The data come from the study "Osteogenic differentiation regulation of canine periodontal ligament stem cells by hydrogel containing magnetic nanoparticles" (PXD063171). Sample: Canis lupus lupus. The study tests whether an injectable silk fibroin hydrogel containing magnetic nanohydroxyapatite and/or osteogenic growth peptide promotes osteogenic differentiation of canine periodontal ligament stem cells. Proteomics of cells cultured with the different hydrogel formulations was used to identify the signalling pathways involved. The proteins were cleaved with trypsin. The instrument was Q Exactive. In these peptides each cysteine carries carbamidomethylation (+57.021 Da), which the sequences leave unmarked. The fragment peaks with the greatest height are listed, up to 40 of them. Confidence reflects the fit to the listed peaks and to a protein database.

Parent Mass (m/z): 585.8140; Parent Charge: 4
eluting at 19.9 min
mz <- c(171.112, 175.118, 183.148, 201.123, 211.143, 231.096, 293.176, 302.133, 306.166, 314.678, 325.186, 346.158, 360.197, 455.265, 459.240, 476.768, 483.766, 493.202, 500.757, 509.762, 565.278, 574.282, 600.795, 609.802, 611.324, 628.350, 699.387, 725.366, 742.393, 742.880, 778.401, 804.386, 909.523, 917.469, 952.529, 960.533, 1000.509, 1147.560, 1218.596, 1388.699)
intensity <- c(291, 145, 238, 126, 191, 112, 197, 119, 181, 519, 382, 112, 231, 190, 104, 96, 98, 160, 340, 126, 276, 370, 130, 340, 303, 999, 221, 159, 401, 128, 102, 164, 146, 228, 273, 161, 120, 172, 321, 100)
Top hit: VAPEEHPTLLTEAPLNPK[Carbamyl]ANR
Match probability: 0.40
Ions assigned: b2 171.112 | y1 175.118 | internal PL-CO 183.148 | internal PL 211.143 | internal TE 231.096 | internal TEA 302.133 | y5-NH3++ 306.166 | y5++ 314.678 | internal PLN 325.186 | y3 360.197 | y8++ 476.768 | internal PEEH 493.202 | y5-NH3 611.324 | y5 628.350 | y6-NH3 725.366 | y6 742.393 | y8 952.529 | b13 1388.699